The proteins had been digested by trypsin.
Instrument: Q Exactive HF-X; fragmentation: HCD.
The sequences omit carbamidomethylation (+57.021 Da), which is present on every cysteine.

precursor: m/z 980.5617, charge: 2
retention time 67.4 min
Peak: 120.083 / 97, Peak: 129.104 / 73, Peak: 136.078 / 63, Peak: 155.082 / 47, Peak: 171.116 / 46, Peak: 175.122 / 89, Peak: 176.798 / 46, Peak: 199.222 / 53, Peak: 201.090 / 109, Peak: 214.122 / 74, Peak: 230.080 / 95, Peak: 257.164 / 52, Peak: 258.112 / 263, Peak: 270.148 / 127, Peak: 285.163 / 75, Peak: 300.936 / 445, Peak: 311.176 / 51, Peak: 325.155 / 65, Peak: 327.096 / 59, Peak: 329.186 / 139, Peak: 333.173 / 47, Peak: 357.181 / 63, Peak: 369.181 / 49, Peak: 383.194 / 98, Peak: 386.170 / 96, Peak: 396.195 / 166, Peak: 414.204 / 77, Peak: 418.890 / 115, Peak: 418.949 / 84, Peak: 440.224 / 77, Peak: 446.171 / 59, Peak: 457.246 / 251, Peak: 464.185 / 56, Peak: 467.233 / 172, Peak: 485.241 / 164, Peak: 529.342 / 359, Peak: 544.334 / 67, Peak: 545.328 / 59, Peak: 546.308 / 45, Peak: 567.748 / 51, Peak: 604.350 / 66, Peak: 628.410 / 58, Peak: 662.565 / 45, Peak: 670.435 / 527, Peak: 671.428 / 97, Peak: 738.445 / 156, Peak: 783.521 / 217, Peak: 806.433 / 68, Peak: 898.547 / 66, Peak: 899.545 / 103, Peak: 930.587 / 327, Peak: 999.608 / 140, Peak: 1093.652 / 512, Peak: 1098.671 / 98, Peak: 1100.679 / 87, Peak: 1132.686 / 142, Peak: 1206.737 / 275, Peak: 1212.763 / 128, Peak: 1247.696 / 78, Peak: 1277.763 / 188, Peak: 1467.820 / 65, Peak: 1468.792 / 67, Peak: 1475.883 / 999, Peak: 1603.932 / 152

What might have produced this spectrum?
AEGVGAPTALYFLPTALIR
Estimated confidence: confident
Other contenders: none found

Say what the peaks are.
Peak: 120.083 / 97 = Imm-F, Peak: 129.104 / 73 = ?, Peak: 136.078 / 63 = Imm-Y, Peak: 155.082 / 47 = ?, Peak: 171.116 / 46 = ?, Peak: 175.122 / 89 = y1, Peak: 176.798 / 46 = ?, Peak: 199.222 / 53 = ?, Peak: 201.090 / 109 = b2, Peak: 214.122 / 74 = GVG internal, Peak: 230.080 / 95 = ?, Peak: 257.164 / 52 = ?, Peak: 258.112 / 263 = b3, Peak: 270.148 / 127 = APT internal, Peak: 285.163 / 75 = ?, Peak: 300.936 / 445 = ?, Peak: 311.176 / 51 = ?, Peak: 325.155 / 65 = ?, Peak: 327.096 / 59 = ?, Peak: 329.186 / 139 = a4, Peak: 333.173 / 47 = ?, Peak: 357.181 / 63 = b4, Peak: 369.181 / 49 = ?, Peak: 383.194 / 98 = ?, Peak: 386.170 / 96 = ?, Peak: 396.195 / 166 = b5-H2O, Peak: 414.204 / 77 = b5, Peak: 418.890 / 115 = ?, Peak: 418.949 / 84 = ?, Peak: 440.224 / 77 = ?, Peak: 446.171 / 59 = ?, Peak: 457.246 / 251 = a6, Peak: 464.185 / 56 = ?, Peak: 467.233 / 172 = b6-H2O, Peak: 485.241 / 164 = b6, Peak: 529.342 / 359 = ?, Peak: 544.334 / 67 = ?, Peak: 545.328 / 59 = ?, Peak: 546.308 / 45 = ?, Peak: 567.748 / 51 = ?, Peak: 604.350 / 66 = ?, Peak: 628.410 / 58 = ?, Peak: 662.565 / 45 = ?, Peak: 670.435 / 527 = y6, Peak: 671.428 / 97 = ?, Peak: 738.445 / 156 = y13^2, Peak: 783.521 / 217 = y7, Peak: 806.433 / 68 = ?, Peak: 898.547 / 66 = ?, Peak: 899.545 / 103 = ?, Peak: 930.587 / 327 = y8, Peak: 999.608 / 140 = ?, Peak: 1093.652 / 512 = y9, Peak: 1098.671 / 98 = ?, Peak: 1100.679 / 87 = ?, Peak: 1132.686 / 142 = ?, Peak: 1206.737 / 275 = y10, Peak: 1212.763 / 128 = ?, Peak: 1247.696 / 78 = ?, Peak: 1277.763 / 188 = y11, Peak: 1467.820 / 65 = ?, Peak: 1468.792 / 67 = ?, Peak: 1475.883 / 999 = y13, Peak: 1603.932 / 152 = y15